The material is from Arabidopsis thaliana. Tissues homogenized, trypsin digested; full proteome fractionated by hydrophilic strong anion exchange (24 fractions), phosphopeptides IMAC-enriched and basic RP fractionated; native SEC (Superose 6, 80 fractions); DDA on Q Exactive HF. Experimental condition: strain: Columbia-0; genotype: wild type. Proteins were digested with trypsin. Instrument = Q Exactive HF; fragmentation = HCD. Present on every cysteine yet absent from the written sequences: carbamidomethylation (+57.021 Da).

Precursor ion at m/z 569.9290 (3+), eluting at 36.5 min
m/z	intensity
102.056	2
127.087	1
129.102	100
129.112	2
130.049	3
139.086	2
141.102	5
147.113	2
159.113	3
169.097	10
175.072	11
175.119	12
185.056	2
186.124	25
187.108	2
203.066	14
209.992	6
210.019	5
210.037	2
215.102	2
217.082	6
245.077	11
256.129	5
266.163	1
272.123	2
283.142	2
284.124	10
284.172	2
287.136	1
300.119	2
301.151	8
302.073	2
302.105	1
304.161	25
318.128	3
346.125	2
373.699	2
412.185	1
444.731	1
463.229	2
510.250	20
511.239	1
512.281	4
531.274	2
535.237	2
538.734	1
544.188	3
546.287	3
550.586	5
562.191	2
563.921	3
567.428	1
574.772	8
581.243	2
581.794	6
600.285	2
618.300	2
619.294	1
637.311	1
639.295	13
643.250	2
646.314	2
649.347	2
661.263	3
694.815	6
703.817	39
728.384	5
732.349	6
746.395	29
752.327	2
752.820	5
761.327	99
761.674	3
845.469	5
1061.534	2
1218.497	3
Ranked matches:
1. DSVDETSEVPHVEHK: good, 90%
2. GKDEEEMRGEIEER selected as M+1: speculative, 5%
Elemental formula: C71H110N20O29 | Monoisotopic mass: 1706.7748 Da | Precursor error: -5.6 ppm | Intensity explained: 46% | Measured neutral mass: 1706.765 Da | Order not fixed by the main ion series: D1-S2, S7-E8, V12-E13
Peak assignments, assuming the first: 102.056 [immonium E], 129.102 [y1-H2O], 147.113 [y1], 175.072 [a2], 185.056 [b2-H2O], 203.066 [b2], 266.163 [y2-H2O], 284.124 [b3-H2O], 284.172 [y2], 300.119 [internal ETS-H2O], 318.128 [internal ETS], 346.125 [internal DET], 373.699 [y6^2+], 463.229 [internal EVPH], 512.281 [y4], 531.274 [y9^2+], 563.921 [parent-H2O^3+], 581.794 [y10^2+], 600.285 [internal PHVEH], 637.311 [y11-H2O^2+], 639.295 [b12-H2O^2+], 646.314 [y11^2+], 649.347 [y5], 694.815 [y12-H2O^2+], 703.817 [y12^2+], 728.384 [y6-H2O], 746.395 [y6], 845.469 [y7], 1061.534 [y9]